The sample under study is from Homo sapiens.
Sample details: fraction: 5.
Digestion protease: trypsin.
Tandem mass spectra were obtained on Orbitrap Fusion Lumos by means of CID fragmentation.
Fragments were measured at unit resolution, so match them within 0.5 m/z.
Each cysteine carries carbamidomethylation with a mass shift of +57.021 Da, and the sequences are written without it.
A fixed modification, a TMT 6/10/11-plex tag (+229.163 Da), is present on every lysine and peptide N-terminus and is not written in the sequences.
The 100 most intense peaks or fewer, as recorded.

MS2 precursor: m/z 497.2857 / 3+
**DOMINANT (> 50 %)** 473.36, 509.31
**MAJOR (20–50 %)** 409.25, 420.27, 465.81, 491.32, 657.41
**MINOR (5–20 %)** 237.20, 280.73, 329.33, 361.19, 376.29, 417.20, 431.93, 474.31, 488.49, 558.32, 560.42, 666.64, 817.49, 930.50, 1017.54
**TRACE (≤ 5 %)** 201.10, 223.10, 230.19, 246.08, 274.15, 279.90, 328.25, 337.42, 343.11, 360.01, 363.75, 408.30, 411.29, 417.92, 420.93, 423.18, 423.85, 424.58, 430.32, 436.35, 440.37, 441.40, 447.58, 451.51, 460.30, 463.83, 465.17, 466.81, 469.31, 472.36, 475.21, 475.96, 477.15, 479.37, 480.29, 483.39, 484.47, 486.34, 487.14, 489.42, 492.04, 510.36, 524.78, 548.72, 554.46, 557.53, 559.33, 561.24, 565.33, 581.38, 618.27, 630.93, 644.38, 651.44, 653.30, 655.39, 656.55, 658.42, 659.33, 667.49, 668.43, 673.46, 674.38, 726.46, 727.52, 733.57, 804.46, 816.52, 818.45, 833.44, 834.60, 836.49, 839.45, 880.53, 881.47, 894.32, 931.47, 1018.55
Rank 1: DNVVCLSPK (confidence 0.99)
Modifications: only the fixed ones; Monoisotopic mass: 1488.8376 Da; Precursor error: -1.6 ppm; Explained intensity: 73%; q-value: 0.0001; Protein: 60S ribosomal export protein NMD3 (NMD3, Q96D46); Location: 252-260; Observed mass: 1488.835 Da; Residues the ladder does not order: D1-V3
Ions assigned: 237.20 = y2++, 280.73 = y3++, 337.42 = y4++, 376.29 = y1, 409.25 = b5++, 417.20 = y5++, 465.81 = b6++, 473.36 = y2, 474.31 = y2 iso1, 491.32 = prec-H2O+++, 509.31 = b7++, 558.32 = b3, 559.33 = b3 iso1, 560.42 = y3, 561.24 = y3 iso1, 657.41 = b4, 658.42 = b4 iso1, 673.46 = y4, 674.38 = y4 iso1, 817.49 = b5, 818.45 = b5 iso1, 833.44 = y5, 834.60 = y5 iso1, 930.50 = b6, 931.47 = b6 iso1, 1017.54 = b7, 1018.55 = b7 iso1